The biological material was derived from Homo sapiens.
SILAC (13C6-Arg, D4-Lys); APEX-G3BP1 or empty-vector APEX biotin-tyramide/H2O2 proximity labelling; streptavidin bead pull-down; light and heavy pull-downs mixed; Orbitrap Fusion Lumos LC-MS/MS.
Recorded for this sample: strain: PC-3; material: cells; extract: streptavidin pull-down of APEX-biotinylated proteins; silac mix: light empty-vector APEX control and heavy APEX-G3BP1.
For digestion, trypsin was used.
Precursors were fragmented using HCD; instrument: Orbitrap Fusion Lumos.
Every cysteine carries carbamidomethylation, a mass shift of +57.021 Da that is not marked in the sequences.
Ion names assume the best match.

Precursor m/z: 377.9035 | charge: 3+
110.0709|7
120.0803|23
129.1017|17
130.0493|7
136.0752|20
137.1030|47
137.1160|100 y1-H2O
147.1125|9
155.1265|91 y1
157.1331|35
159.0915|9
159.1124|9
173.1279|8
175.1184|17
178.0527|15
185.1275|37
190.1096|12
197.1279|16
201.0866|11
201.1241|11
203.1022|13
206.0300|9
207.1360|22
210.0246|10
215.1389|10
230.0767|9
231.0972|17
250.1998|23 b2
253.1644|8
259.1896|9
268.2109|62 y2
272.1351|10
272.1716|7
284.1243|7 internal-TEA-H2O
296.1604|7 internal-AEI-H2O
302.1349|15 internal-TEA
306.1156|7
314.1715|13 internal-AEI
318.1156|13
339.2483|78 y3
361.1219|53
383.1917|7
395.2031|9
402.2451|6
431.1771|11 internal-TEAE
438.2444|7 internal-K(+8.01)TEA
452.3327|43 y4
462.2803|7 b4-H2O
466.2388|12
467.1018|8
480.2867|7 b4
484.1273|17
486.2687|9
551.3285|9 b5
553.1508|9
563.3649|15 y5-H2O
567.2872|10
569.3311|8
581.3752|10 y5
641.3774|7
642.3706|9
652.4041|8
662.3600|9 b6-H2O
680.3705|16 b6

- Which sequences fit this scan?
  LK(+8.01)TEAEIALK(+8.01)
Assignment confidence: almost certain, 99%